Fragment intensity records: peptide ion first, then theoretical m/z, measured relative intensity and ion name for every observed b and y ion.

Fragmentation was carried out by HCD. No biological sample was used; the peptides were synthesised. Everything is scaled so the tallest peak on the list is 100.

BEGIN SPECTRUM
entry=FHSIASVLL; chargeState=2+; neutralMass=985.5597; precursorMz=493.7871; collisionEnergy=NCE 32
132.102 100 [y1]
245.186 79 [y2]
285.135 66 [b2]
322.164 3 [b6^2]
372.167 38 [b3]
485.251 19 [b4]
556.288 57 [b5]
643.320 79 [b6]
742.388 78 [b7]
855.472 14 [b8]
END SPECTRUM

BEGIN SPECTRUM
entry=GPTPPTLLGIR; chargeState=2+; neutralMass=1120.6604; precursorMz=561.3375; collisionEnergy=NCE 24
155.081 5 [b2]
256.129 11 [b3]
345.224 1 [y3]
385.250 2 [y7^2]
433.777 100 [y8^2]
484.300 4 [y9^2]
769.493 7 [y7]
866.546 13 [y8]
967.594 3 [y9]
END SPECTRUM

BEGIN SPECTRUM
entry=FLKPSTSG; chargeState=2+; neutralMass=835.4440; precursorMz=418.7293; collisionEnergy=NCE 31
163.071 61 [y2]
261.160 13 [b2]
448.204 79 [y5]
576.299 100 [y6]
674.387 11 [b6]
689.383 18 [y7]
END SPECTRUM

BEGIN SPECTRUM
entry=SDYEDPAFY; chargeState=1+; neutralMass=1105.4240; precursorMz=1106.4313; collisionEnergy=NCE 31
182.081 10 [y1]
203.066 9 [b2]
329.150 100 [y2]
366.130 31 [b3]
400.187 9 [y3]
495.172 18 [b4]
497.239 84 [y4]
610.199 18 [b5]
612.266 5 [y5]
707.252 5 [b6]
778.289 30 [b7]
925.357 17 [b8]
END SPECTRUM